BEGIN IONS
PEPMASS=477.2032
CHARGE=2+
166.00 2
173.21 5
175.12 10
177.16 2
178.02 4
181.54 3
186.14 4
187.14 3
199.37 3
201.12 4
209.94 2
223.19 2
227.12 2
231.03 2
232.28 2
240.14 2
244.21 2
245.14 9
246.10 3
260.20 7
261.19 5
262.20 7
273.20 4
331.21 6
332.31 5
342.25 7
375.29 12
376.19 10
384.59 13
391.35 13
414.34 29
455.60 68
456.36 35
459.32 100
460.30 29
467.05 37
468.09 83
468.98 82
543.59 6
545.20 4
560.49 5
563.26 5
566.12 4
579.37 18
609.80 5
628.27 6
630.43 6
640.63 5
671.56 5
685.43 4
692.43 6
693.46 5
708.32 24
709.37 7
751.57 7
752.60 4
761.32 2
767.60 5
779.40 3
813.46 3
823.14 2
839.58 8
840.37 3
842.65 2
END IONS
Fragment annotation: 175.12 = y1 +R, 262.20 = y2 +S, 391.35 = y3 +E, 579.37 = y5 +ST, 708.32 = y6 +E, 839.58 = y7 +M, 375.29 = b3 +(carb)-AME, 563.26 = b5 +ST, 692.43 = b6 +E, 779.40 = b7 +S, 244.21 = y2-H2O, 245.14 = y2-NH3, 761.32 = b7-H2O, 468.09 = precursor-H2O++, 709.37 = y6 iso1
Matches:
1. (carb)-AMESTESR (strong)
Molecular formula: C35H60N12O17S
Monoisotopic mass: 952.3920 Da
Mass error: -0.2 ppm
Bond coverage: 6 of 7
Order not shown by the fragments: S4-T5

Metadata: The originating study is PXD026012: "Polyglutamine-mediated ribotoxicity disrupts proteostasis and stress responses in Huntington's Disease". Species listed for the study: Homo sapiens and Mus musculus. Sample details: method: CID, ion trap MS/MS peak list (MaxQuant). The proteins underwent trypsin digestion. MS2 resolution: low (0.5 m/z tolerance).